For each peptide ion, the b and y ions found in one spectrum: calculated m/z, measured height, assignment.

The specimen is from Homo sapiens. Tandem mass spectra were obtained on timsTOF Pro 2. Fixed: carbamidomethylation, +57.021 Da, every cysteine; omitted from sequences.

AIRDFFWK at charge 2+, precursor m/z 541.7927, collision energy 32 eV
333.192 -- 24.8 = y2
456.257 -- 40.3 = b4
480.261 -- 67.2 = y3
603.325 -- 58.8 = b5
627.329 -- 85.4 = y4
742.356 -- 18.1 = y5
750.393 -- 100.0 = b6
936.473 -- 46.9 = b7

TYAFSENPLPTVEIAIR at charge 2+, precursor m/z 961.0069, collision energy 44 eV
288.203 -- 87.5 = y2
336.155 -- 57.9 = b3
359.240 -- 56.6 = y3
472.324 -- 46.7 = y4
483.224 -- 94.7 = b4
570.256 -- 100.0 = b5
601.367 -- 65.1 = y5
699.298 -- 27.6 = b6
700.435 -- 65.8 = y6
801.483 -- 66.5 = y7
813.341 -- 59.2 = b7
898.536 -- 67.8 = y8
910.394 -- 59.9 = b8
1011.620 -- 56.6 = y9
1023.478 -- 54.0 = b9
1108.672 -- 71.0 = y10
1120.531 -- 92.8 = b10
1221.579 -- 71.0 = b11
1222.715 -- 59.9 = y11
1320.647 -- 57.9 = b12
1351.758 -- 48.0 = y12
1438.790 -- 44.1 = y13

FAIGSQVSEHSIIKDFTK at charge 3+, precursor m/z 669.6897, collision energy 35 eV
219.113 -- 47.9 = b2
332.197 -- 12.3 = b3
389.218 -- 35.6 = b4
395.229 -- 45.9 = y3
476.250 -- 26.3 = b5
510.256 -- 31.9 = y4
638.351 -- 27.2 = y5
652.846 -- 26.6 = y11^2+
685.359 -- 22.7 = b13^2+
702.380 -- 47.3 = y12^2+
703.377 -- 36.4 = b7
751.435 -- 32.5 = y6
766.409 -- 28.9 = y13^2+
806.920 -- 49.3 = b15^2+
809.925 -- 84.0 = y14^2+
838.436 -- 100.0 = y15^2+
864.519 -- 20.7 = y7
894.978 -- 64.7 = y16^2+
930.497 -- 32.2 = y17^2+
930.978 -- 34.4 = b17^2+
951.551 -- 25.2 = y8
1217.652 -- 19.0 = y10
1304.684 -- 26.0 = y11
1531.812 -- 26.3 = y13

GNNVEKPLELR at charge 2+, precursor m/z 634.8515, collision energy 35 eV
286.115 -- 100.0 = b3
385.183 -- 68.3 = b4
417.246 -- 43.5 = y3
514.226 -- 34.0 = b5
627.382 -- 54.2 = y5
755.477 -- 36.6 = y6
852.457 -- 44.7 = b8
884.520 -- 38.2 = y7
981.500 -- 53.8 = b9
983.588 -- 48.9 = y8

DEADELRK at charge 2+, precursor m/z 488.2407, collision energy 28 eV
316.114 -- 30.6 = b3
416.298 -- 23.5 = y3
545.341 -- 27.2 = y4
660.367 -- 38.1 = y5
731.405 -- 100.0 = y6
829.369 -- 36.1 = b7